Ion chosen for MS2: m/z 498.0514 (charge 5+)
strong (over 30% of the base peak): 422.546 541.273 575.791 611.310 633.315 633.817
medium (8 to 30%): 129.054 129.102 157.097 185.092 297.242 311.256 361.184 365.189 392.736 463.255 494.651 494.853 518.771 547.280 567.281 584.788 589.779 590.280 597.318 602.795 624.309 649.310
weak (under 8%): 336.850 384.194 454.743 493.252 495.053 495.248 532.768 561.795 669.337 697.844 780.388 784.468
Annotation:
129.102: y1-H2O
157.097: int. PS-CO
185.092: int. PS
361.184: y9+++
365.189: b10+++
384.194: b11+++
422.546: y11+++
454.743: b8++
494.651: prec-NH3^5
494.853: prec-NH3^5 isotope
495.053: prec-NH3^5 2nd isotope
495.248: prec-NH3^5 3rd isotope
518.771: b9++
541.273: y9++
547.280: b10++
567.281: b11-NH3++
575.791: b11++
584.788: y10++
602.795: b12-NH3++
611.310: b12++
624.309: y11-H2O++
633.315: y11++
633.817: y11++ isotope
What it could be:
1. KNVLGHMQQGGAPSPFDRNFGTK (0.90)
Molecular formula: C108H168N34O32S
Theoretical neutral mass: 2485.2285 Da
Protein match: ATP-dependent 6-phosphofructokinase, platelet type (PFKP, Q01813)
Organism: Homo sapiens
Residues the ladder does not order: K1-Q8, P15-K23

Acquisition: The sample originates from Homo sapiens. Proteins were digested with trypsin. Ions fragmented via HCD.